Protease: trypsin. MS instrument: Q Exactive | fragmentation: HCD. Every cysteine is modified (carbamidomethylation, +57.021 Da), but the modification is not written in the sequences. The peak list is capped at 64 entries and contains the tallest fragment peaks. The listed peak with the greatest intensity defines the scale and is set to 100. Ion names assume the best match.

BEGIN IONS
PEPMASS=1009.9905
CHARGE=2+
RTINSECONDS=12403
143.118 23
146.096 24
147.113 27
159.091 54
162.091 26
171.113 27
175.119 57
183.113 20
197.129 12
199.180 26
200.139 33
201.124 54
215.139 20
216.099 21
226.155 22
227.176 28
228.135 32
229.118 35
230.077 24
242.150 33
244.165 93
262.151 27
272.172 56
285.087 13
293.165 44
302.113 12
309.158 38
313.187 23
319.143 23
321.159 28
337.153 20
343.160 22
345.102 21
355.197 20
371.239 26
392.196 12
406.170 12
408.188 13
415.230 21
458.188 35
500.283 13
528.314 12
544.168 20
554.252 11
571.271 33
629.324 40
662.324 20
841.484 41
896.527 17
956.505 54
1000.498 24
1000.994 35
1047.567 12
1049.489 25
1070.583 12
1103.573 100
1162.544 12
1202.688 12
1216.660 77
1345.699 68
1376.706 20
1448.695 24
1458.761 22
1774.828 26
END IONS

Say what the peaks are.
  159.091 Imm-W
  175.119 y(1)
  272.172 y(2)
  302.113 b(2)
  371.239 y(3)
  500.283 y(4)
  629.324 y(5)
  841.484 y(7)
  956.505 y(8)
  1000.994 p-H2O²⁺
  1103.573 y(9)
  1216.660 y(10)
  1345.699 y(11)

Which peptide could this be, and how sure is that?
WDSGDLELFDLVEEVPR - very strong

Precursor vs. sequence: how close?
Expected m/z 1009.9889; deviation +1.6 ppm.

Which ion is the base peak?
The identity of the m/z 1103.573 peak is y(9): the last 9 residues (FDLVEEVPR), charge 1+.

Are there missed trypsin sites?
None were missed.

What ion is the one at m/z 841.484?
m/z 841.484 is due to y(7), that is, the last 7 residues (LVEEVPR), charge 1+.